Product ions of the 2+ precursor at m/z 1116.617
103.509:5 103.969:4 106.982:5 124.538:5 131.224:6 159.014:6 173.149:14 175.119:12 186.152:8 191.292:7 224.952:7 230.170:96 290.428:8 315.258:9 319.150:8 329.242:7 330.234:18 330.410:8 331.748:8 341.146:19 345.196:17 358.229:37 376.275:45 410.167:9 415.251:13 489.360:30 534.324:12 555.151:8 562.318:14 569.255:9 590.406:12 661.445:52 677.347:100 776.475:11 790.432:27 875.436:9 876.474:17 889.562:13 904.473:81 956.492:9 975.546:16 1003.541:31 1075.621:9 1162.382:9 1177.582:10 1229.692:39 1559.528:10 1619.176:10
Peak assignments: 376.275 is y1; 489.360 is y2; 590.406 is y3; 661.445 is y4; 776.475 is y5; 889.562 is y6; 1075.621 is y8; 1229.692 is y10; 358.229 is b1; 415.251 is b2; 562.318 is b3; 677.347 is b4; 790.432 is b5; 904.473 is b6; 1003.541 is b7; 330.234 is a1; 534.324 is a3; 876.474 is a6; 975.546 is a7; 341.146 is internal PGGE; 569.255 is internal PGGEID; 230.170 is cleaved tag
Plausible peptides:
  (tmt)-QGFDLNVPGGEIDATLK(tmt) (confidence 99%)
Modified residues: a TMT 6/10/11-plex tag on the N-terminus and a TMT 6/10/11-plex tag on K17
Theoretical neutral mass: 2231.2203 Da
Explained intensity: 76%
Backbone bonds with an ion: 14 of 16
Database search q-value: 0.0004
Protein: AHNAK nucleoprotein (AHNAK, A0A8C0MJ24)

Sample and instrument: The sample analysed here came from Canis lupus familiaris. Sample details: strain: MDCK-II. The protease here was trypsin. Mass spectrometer: Orbitrap Fusion Lumos.